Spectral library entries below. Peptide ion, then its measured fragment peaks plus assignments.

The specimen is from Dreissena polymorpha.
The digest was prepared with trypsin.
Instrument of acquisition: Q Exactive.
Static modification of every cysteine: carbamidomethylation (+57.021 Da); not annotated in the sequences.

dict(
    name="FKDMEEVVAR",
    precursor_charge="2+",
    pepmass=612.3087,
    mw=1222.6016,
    peaks={86.097: 5, 102.055: (2, "Imm-E"), 110.072: 4, 112.087: (1, "Imm-R-NH3"), 120.081: (16, "Imm-F"), 129.102: 100, 130.086: 1, 136.076: 3, 147.113: 1, 159.076: 1, 175.119: (12, "y_1"), 213.634: 4, 226.118: 3, 231.149: 3, 244.130: (1, "internal KD"), 246.156: (1, "y_2"), 254.113: 1, 259.145: (3, "b_2-NH3"), 261.087: 1, 272.123: 4, 276.170: (10, "b_2"), 345.223: (4, "y_3"), 391.196: (8, "b_3"), 403.165: 1, 444.294: (7, "y_4"), 505.162: (3, "internal DMEE"), 527.319: 1, 538.774: (10, "y_9 2+"), 560.261: 1, 573.336: (13, "y_5"), 603.351: 2, 604.226: 3, 702.378: (15, "y_6"), 833.249: 1, 833.419: (26, "y_7"), 931.420: (3, "y_8-NH3"), 948.446: (80, "y_8"), 950.434: 1, 1076.535: (3, "y_9")}
)
Confidence: near certain, 99%